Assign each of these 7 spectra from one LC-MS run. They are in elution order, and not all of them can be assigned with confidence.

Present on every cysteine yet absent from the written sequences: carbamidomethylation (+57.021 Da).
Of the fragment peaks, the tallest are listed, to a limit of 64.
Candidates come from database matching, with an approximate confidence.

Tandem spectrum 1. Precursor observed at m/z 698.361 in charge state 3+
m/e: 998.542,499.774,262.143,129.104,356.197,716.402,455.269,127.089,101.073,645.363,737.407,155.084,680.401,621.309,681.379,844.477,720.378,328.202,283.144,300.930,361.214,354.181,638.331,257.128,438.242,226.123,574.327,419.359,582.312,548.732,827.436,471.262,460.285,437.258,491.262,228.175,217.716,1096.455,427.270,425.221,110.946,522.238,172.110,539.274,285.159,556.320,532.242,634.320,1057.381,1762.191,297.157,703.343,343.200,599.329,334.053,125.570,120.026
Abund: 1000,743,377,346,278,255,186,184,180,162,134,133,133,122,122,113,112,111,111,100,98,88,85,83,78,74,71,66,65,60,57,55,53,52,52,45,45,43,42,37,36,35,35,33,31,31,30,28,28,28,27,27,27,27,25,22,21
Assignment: unidentified

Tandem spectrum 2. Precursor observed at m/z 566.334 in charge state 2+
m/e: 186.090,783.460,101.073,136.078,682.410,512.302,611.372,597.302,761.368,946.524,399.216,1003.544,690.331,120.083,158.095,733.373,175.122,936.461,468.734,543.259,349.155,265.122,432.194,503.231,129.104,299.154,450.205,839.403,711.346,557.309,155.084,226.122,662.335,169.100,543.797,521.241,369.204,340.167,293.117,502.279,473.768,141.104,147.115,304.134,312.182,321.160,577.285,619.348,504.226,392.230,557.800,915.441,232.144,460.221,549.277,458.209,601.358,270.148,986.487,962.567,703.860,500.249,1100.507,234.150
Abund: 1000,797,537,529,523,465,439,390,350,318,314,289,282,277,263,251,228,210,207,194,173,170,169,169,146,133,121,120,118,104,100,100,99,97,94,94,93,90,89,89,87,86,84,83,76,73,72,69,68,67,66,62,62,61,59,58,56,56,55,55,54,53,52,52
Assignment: unassigned

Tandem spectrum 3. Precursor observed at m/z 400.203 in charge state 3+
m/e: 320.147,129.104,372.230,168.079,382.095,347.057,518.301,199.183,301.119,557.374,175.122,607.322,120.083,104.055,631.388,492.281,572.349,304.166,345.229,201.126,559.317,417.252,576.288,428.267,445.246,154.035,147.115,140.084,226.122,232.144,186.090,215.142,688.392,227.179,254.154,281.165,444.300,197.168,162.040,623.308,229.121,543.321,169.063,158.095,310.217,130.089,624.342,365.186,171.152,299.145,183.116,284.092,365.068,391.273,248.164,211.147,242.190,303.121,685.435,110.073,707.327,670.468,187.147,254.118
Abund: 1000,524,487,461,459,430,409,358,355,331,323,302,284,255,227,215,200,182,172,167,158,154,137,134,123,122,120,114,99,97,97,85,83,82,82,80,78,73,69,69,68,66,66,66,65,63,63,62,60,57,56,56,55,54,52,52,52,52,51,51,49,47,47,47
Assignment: KTSGAMMM[Oxidation]LGR
Reliability: 0.75
Runners-up: KTSGAMM[Oxidation]MLGR - 0.15
Localization is not certain.
Assigned peaks for the first candidate: 104.055 -> imm. M; 158.095 -> y1-NH3; 175.122 -> y1; 232.144 -> y2; 345.229 -> y3; 417.252 -> a5; 428.267 -> y4-CH4SO; 445.246 -> b5; 576.288 -> b6; 623.308 -> y5; 707.327 -> b7

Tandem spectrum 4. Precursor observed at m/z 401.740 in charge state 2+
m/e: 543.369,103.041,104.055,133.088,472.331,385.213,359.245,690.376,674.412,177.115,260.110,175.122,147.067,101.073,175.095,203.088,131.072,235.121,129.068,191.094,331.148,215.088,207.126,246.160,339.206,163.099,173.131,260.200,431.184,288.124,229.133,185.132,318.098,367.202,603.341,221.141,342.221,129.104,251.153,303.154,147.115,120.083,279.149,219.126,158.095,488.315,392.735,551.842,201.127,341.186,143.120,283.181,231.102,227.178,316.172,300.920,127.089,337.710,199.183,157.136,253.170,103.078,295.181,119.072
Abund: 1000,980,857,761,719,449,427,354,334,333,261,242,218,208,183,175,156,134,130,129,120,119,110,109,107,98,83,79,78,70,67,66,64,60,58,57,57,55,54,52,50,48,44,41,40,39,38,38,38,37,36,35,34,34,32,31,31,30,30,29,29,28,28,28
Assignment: GAMAIIAR
Reliability: 0.99
Modifications: none
Assigned peaks: 101.073 -> a2; 104.055 -> imm. M; 129.068 -> b2; 157.136 -> int. AI-CO; 158.095 -> y1-NH3; 175.122 -> y1; 185.132 -> int. AI; 199.183 -> int. II-CO; 203.088 -> int. AM; 227.178 -> int. II; 229.133 -> y2-NH3; 246.160 -> y2; 260.110 -> b3; 303.154 -> a4; 316.172 -> int. MAI; 331.148 -> b4; 337.710 -> y6^2; 342.221 -> y3-NH3; 359.245 -> y3; 392.735 -> prec-H2O^2; 472.331 -> y4; 543.369 -> y5; 674.412 -> y6
Another precursor seems to contribute: ISDDILK (2+), giving 147.115 -> y1; 201.127 -> b2; 260.200 -> y2; 431.184 -> b4; 488.315 -> y4; 603.341 -> y5; 690.376 -> y6

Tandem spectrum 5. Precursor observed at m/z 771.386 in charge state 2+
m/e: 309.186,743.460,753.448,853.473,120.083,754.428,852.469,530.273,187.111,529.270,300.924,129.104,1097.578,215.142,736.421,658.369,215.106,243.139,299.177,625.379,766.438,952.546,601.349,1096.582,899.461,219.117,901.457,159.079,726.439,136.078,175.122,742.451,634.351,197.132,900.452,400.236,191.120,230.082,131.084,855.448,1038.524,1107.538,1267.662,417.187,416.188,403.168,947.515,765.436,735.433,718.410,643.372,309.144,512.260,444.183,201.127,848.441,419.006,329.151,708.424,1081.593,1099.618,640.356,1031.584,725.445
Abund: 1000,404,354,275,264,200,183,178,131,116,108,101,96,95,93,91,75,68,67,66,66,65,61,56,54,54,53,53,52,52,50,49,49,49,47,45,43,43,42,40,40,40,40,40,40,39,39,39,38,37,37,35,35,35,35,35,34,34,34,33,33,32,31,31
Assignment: no reliable match

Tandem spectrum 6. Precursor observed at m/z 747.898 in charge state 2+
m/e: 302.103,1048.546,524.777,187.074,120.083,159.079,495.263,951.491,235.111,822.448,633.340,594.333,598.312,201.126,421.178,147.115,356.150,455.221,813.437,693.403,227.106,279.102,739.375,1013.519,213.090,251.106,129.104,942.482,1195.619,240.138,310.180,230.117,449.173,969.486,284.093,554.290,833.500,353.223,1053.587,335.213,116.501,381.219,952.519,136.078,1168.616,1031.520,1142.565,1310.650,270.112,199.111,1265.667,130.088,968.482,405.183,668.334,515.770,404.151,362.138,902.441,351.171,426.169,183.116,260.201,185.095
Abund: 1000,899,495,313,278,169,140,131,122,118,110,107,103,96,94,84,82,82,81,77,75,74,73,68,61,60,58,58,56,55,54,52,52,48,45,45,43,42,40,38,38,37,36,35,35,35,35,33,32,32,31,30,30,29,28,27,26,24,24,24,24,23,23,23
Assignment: [Gln->pyro-Glu]-QKLEAEGAYFLSR
Reliability: 0.80
Runners-up: EVPDGYAQNFLIK at M+1 - 0.15
More than one peptide fits the precursor and some of the fragments.
Assigned peaks for the first candidate: 120.083 -> imm. F; 136.078 -> imm. Y; 240.138 -> b2; 335.213 -> b3-H2O; 353.223 -> b3; 739.375 -> b7; 813.437 -> y7; 942.482 -> y8; 1013.519 -> y9; 1142.565 -> y10
Another precursor seems to contribute: DADFPEEVVNAYK (2+), giving 147.115 -> y1; 187.074 -> b2; 302.103 -> b3; 310.180 -> y2; 381.219 -> y3; 449.173 -> b4; 495.263 -> y4; 594.333 -> y5; 693.403 -> y6; 822.448 -> y7; 951.491 -> y8; 1048.546 -> y9; 1195.619 -> y10; 1310.650 -> y11

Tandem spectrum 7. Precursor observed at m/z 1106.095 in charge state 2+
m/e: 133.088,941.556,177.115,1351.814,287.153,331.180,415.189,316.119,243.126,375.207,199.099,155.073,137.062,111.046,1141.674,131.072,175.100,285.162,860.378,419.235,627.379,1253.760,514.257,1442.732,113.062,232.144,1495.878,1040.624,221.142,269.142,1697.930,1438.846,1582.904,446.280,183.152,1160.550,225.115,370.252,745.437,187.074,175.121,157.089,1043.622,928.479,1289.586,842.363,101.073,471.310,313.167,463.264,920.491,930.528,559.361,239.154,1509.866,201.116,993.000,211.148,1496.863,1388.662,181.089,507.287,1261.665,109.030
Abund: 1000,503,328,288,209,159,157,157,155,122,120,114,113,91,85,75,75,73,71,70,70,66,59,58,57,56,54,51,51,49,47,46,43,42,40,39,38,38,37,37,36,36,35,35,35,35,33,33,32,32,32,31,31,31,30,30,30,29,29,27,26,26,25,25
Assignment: LLEGPISLVEGMENEEPAKR
Reliability: 0.90
Modifications: none
Assigned peaks: 175.121 -> y1; 471.310 -> y4; 928.479 -> y17^2; 993.000 -> y18^2; 1160.550 -> y10; 1289.586 -> y11; 1388.662 -> y12

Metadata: Recorded for this sample: material: bacterial cells; medium: meat simulation medium; time: exponential growth phase. The peptides result from digestion with trypsin. Measured on Q Exactive HF-X (HCD).